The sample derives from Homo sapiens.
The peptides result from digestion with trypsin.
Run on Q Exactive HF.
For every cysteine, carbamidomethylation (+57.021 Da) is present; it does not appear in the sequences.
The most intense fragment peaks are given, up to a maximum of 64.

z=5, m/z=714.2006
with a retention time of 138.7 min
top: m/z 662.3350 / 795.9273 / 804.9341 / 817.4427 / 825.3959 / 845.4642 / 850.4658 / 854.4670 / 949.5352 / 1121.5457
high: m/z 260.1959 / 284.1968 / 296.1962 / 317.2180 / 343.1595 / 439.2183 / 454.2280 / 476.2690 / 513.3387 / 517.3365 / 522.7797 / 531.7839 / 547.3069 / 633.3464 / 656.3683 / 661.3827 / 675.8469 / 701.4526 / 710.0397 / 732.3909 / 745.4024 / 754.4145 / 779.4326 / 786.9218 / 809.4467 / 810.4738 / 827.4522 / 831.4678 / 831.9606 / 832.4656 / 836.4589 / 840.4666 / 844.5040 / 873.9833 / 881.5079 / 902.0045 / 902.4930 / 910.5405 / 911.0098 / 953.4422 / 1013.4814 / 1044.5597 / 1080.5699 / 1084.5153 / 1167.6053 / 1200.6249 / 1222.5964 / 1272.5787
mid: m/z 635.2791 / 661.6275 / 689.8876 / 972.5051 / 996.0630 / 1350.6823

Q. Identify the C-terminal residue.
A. It is lysine (K).

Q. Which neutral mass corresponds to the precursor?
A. The calculation (m/z − 1.00728) × 5 returns 3565.967 Da.

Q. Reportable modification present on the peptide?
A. Modifications to report: none.

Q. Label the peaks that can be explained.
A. {"y2": 260.1959, "y4": 476.2690, "y5": 547.3069, "y6": 662.3350, "y7": 825.3959, "y10": 1121.5457, "y11": 1222.5964, "y12": 1350.6823, "y12^2": 675.8469, "y13^2": 732.3909, "y15^2": 817.4427, "y16^2": 873.9833, "b13^2": 633.3464, "b14^2": 689.8876, "b15^2": 754.4145, "b16^2": 804.9341, "b17^2": 854.4670, "b18^2": 911.0098, "b20^2": 996.0630, "b5-H2O": 454.2280, "b15-H2O^2": 745.4024, "b16-H2O^2": 795.9273, "b17-H2O^2": 845.4642, "b18-H2O^2": 902.0045, "b18-NH3^2": 902.4930, "int. ILG": 284.1968}

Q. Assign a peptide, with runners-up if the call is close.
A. ELASALKSALSGHLETVILGLLKTPAQYDASELK
P(correct): 0.99
Likely also present: QIKPYTLMSMVANLLYEK (3+), giving y3 439.2183, y6 779.4326, y7 850.4658, y8 949.5352, y9 1080.5699, y10 1167.6053